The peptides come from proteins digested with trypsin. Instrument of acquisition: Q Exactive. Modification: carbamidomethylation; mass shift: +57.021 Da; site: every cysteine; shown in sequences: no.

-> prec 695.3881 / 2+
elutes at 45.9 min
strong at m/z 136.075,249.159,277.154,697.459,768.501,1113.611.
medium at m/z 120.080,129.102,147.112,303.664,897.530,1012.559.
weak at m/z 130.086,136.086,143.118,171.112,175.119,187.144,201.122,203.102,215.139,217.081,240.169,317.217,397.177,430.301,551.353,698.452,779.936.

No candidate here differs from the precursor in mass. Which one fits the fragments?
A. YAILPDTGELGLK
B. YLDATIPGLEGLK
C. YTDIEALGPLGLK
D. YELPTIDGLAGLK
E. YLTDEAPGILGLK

E, namely YLTDEAPGILGLK.

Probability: 0.99
Fragment ions: y1 (147.11), y3 (317.22), y4 (430.30), y7 (697.46), y8 (768.50), y9 (897.53), y10 (1012.56), y11 (1113.61), b2 (277.15), y1-H2O (129.10), y1-NH3 (130.09), a2 (249.16), internal GI-CO (143.12), internal GI (171.11), internal LT-CO (187.14), internal LT (215.14), internal TD (217.08), internal PGILGL (551.35), immonium Y (136.08)